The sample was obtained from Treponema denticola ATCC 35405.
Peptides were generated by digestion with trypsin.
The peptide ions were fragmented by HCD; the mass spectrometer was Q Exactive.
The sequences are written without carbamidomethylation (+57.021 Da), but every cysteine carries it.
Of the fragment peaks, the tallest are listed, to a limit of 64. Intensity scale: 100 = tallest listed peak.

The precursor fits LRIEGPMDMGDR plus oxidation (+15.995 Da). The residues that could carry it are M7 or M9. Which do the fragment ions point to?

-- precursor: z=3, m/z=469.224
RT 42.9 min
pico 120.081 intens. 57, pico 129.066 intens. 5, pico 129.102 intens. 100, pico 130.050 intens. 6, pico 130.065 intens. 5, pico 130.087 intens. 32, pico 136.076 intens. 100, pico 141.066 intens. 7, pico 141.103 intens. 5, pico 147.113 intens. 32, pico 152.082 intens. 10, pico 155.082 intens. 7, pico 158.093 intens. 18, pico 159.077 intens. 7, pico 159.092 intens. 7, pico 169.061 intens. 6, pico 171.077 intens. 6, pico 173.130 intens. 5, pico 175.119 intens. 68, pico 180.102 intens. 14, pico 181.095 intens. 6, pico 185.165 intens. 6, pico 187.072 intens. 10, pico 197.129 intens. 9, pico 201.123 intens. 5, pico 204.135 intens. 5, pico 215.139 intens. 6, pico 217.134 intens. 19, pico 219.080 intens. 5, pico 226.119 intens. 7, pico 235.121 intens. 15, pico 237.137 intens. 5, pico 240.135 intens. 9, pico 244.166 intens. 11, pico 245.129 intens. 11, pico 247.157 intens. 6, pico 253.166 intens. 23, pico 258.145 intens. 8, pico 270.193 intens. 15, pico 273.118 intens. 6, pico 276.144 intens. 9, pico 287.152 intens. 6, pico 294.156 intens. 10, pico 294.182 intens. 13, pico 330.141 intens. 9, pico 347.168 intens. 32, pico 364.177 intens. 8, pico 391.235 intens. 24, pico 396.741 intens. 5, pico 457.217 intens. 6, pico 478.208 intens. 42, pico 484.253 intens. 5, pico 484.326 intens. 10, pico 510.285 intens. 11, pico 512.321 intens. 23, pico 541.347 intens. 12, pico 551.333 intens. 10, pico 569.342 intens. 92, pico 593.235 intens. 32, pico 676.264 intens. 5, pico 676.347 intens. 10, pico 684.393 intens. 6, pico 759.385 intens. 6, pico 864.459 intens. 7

Take y4 at 478.208 and y5 at 593.235: this evidence fits M7 and not M9. The position is M7, as in LRIEGPM(ox)DMGDR.

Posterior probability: 99%
Assigned peaks: 158.09 y1-17; 175.12 y1; 253.17 b2-17; 270.19 b2; 273.12 y2-17; 330.14 y3-17; 347.17 y3; 478.21 y4; 484.33 a4; 512.32 b4; 541.35 a5; 551.33 b5-18; 569.34 b5; 593.24 y5; 864.46 b8-64